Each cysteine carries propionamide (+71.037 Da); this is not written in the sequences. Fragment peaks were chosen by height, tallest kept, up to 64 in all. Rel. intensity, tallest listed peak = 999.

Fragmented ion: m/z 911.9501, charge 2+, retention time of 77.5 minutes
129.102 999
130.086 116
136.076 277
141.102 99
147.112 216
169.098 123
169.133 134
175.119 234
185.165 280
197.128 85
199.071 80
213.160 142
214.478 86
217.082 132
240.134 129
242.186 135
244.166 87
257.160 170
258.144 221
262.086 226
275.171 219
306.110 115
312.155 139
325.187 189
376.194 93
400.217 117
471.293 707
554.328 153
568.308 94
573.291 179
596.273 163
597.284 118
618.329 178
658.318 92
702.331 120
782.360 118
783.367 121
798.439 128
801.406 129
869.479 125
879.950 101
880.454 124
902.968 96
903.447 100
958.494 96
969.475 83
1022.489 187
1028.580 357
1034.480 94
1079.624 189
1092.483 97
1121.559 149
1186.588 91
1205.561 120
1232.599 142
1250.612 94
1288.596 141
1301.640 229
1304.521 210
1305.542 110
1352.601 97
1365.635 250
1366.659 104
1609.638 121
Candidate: DTIKDEVM[+31.9898]QIM[+15.9949]PVQK (prob. 85%); another sequence or form (prob. 15%)
Modifications: dioxidation on M8 and oxidation on M11
Chemical formula: C76H131N19O28S2
Error: +0.2 ppm
Explained intensity: 54%
Bonds covered: 10 of 14
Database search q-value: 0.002
Measured neutral mass: 1821.886 Da
Residues the ladder does not order: D1-T2, I3-K4, M8-Q9, P12-V13
What each peak is:
129.102  y1-H2O
471.293  y4
1365.635  y11
1301.640  y11-CH4SO
258.144  y2-NH3
275.171  y2
147.112  y1
325.187  PVQ internal
1022.489  y8
573.291  b5
618.329  y5
257.160  y2-H2O
554.328  y5-CH4SO
1121.559  y9
1232.599  y10-H2O
312.155  b3-H2O
217.082  b2
801.406  b7
880.454  p-CH4SO^2+i
702.331  b6
1205.561  b10
130.086  y1-NH3
879.950  p-CH4SO^2
903.447  p-NH3^2
1352.601  b11
1092.483  b9
958.494  y8-CH4SO
1250.612  y10
199.071  b2-H2O

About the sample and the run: Sample details: method: Q Exactive HF. Digestion enzyme: trypsin. Peptides were fragmented with HCD.